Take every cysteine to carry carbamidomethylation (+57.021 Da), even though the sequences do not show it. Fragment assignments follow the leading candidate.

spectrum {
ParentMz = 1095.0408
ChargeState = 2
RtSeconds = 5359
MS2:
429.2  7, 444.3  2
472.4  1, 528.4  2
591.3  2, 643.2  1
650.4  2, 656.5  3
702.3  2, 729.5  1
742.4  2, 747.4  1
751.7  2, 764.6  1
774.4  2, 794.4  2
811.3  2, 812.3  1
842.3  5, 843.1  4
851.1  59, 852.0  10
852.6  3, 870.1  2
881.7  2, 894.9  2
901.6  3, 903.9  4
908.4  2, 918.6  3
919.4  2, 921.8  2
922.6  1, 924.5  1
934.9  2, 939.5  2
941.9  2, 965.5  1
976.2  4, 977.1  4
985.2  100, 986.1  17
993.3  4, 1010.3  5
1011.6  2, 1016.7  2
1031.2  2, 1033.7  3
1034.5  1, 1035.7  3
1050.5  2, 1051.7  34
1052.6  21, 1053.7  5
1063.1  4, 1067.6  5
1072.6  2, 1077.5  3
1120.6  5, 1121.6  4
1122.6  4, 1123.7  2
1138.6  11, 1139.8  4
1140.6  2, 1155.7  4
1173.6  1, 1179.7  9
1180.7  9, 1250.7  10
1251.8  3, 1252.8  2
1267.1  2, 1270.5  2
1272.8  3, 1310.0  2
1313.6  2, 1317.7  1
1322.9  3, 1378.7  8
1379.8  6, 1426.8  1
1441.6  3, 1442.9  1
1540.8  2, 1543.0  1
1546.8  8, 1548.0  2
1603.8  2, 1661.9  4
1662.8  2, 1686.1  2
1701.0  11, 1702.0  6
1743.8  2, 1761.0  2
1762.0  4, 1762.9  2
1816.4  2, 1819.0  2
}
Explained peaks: 429.2 y5, 528.4 y6, 656.5 y8, 1051.7 y12, 1122.6 y13, 1179.7 y14, 1250.7 y15, 1378.7 y17, 1546.8 y19, 1701.0 y21, 851.1 y21²⁺, 985.2 y24²⁺, 811.3 b9, 939.5 b11, 1067.6 b13, 1138.6 b14, 1661.9 b20, 1761.0 b21, 1033.7 y12-H2O, 794.4 b9-NH3, 1050.5 b13-NH3, 1120.6 b14-H2O, 812.3 b9+i, 1052.6 y12+i, 1123.7 y13+i, 1139.8 b14+i, 1379.8 y17+i, 1548.0 y19+i, 1662.8 b20+i, 1702.0 y21+i
Match: GYPGNPGPAGAAGAP(+15.99)GPQGAVGPAGK
Assignment confidence: 75%
Also possible: none in contention

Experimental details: Derived from Sus scrofa domesticus. Sample conditions: material: decellularized breast fatty tissue extracellular matrix. Digest: trypsin. Measurements were performed with LTQ Orbitrap Elite as the instrument. Fragment m/z values are accurate only to about 0.5.